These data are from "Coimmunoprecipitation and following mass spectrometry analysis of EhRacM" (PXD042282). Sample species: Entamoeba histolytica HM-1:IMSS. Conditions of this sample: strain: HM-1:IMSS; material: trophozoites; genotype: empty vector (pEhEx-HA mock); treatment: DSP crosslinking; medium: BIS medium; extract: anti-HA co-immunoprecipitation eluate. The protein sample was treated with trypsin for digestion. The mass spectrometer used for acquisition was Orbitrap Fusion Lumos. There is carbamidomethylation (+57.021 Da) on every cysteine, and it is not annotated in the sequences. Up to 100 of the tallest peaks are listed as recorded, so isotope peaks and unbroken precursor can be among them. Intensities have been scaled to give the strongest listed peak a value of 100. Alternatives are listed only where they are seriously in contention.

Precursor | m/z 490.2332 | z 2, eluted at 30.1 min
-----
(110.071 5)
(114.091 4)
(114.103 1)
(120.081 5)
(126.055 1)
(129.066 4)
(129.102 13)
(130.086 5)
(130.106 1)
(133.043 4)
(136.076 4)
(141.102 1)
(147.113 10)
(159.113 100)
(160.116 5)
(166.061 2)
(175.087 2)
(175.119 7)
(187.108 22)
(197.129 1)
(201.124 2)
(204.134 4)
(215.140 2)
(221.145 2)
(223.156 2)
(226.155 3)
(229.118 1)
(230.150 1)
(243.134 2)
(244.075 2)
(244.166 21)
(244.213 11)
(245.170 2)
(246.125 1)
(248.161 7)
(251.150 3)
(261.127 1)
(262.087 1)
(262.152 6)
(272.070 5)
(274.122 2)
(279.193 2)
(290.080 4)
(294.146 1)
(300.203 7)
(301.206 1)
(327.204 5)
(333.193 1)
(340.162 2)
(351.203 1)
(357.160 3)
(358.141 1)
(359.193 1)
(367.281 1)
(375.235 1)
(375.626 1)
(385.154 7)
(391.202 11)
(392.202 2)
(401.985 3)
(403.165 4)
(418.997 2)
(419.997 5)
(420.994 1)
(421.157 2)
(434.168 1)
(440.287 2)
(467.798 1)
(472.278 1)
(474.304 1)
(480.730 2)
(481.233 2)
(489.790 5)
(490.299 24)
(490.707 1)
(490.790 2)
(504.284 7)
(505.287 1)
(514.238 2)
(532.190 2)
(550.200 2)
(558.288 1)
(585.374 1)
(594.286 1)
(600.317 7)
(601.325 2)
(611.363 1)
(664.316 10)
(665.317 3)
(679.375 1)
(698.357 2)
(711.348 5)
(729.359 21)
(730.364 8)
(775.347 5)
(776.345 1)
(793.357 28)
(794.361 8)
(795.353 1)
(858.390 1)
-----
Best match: SVECIM[+15.9949]PK 99%
Modifications: oxidation on M6
Formula: C40H70N10O14S2
Calculated monoisotopic mass: 978.4514 Da
Precursor mass error: +0.4 ppm
Share of listed intensity explained: 66%
Backbone bonds with an ion: 6 of 7
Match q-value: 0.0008
Neutral mass: 978.452 Da
Residues the ladder does not order: S1-V2
Assignments: y1-H2O (129.102); y1-NH3 (130.086); y1-H2O isotope (130.106); C(cam) immonium (133.043); y1 (147.113); a2 (159.113); a2 isotope (160.116); b2 (187.108); internal-VE-CO (201.124); y2-H2O (226.155); internal-VE (229.118); y2 (244.166); y2 isotope (245.170); internal-CI-CO (246.125); internal-IM[+15.9949] (261.127); internal-EC-CO (262.087); internal-EC-H2O (272.070); internal-CI (274.122); internal-EC (290.080); y3-CH4SO (327.204); internal-ECI-H2O (385.154); y3 (391.202); y3 isotope (392.202); internal-ECI (403.165); internal-CIM[+15.9949] (421.157); y4-CH4SO (440.287); prec-H2O++ (481.233); y4 (504.284); y4 isotope (505.287); internal-ECIM[+15.9949] (550.200); y5-CH4SO (600.317); y5-CH4SO isotope (601.325); y5 (664.316); y5 isotope (665.317); y6-CH4SO (729.359); y6-CH4SO isotope (730.364); y6-H2O (775.347); y6-H2O isotope (776.345); y6 (793.357); y6 isotope (794.361)
Another precursor seems to contribute: RNDQIACHVTVR (3+, m/z 490.25): y1 (175.119); y3 (375.235); y4 (474.304); b4 (514.238); y5 (611.363); b6 (698.357); b7 (858.390)